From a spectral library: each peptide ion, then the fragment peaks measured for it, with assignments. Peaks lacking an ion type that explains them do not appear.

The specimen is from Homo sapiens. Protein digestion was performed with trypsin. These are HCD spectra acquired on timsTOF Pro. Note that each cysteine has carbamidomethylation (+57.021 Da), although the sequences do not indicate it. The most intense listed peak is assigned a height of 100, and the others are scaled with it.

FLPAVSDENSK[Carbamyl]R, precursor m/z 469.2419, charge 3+
120.081 [100%][immonium F]  141.102 [43%][internal PA-CO]  169.097 [82%][internal PA]  175.120 [24%][y1+]  233.165 [58%][a2+]  261.160 [12%][b2+]  268.167 [26%][internal PAV]  346.219 [8%][y2+]  416.228 [9%][y3-NH3+]  433.258 [17%][y3+]
530.273 [10%][y4-NH3+]  547.296 [21%][y4+]  791.375 [6%][y6+]  861.380 [13%][y7-NH3+]  878.408 [18%][y7+]  960.427 [9%][y8-NH3+]  977.456 [9%][y8+]  1048.499 [9%][y9+]
Conf.: good